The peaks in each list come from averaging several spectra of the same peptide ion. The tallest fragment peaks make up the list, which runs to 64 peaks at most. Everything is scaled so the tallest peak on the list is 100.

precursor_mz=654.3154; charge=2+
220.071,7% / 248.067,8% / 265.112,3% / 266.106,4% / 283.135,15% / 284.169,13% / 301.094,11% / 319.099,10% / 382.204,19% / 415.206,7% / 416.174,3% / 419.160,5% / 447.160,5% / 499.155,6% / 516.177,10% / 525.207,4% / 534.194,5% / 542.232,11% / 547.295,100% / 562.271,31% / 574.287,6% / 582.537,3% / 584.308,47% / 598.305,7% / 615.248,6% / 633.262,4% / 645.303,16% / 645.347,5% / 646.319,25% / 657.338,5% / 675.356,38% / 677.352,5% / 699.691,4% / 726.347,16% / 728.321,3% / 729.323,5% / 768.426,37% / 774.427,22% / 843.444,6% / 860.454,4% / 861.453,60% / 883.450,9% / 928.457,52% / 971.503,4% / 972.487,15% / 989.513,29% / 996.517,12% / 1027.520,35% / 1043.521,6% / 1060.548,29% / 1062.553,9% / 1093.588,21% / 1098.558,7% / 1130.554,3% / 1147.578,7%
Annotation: y7 at 861.453 | y5 at 675.356 | y4 at 562.271 | y8 at 989.513 | y9 at 1060.548 | y6 at 774.427 | p-H2O²⁺ at 645.303 | y8-NH3 at 972.487 | y2 at 284.169 | b3-H2O at 301.094 | b3 at 319.099 | b5-H2O at 516.177 | b2 at 248.067 | a2 at 220.071 | y10 at 1147.578 | y3 at 415.206 | y9-NH3 at 1043.521 | b6-H2O at 615.248 | y7-H2O at 843.444 | y10²⁺ at 574.287 | b4 at 447.160 | b7-NH3 at 729.323 | b5 at 534.194 | a4 at 419.160 | b6 at 633.262 | y8-H2O at 971.503 | y10-NH3 at 1130.554 | b7-H2O at 728.321 | internal FMH at 416.174
Leading candidate: C[Carbamidomethyl]SAQSVLFMHK - 0.99
Chemical formula: C56H90N16O16S2
Calculated monoisotopic mass: 1306.6162 Da
Explained intensity: 45%
Residues the ladder does not order: H10-K11

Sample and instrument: The biological source of the sample is Zea mays. Fragment ions were generated by CID.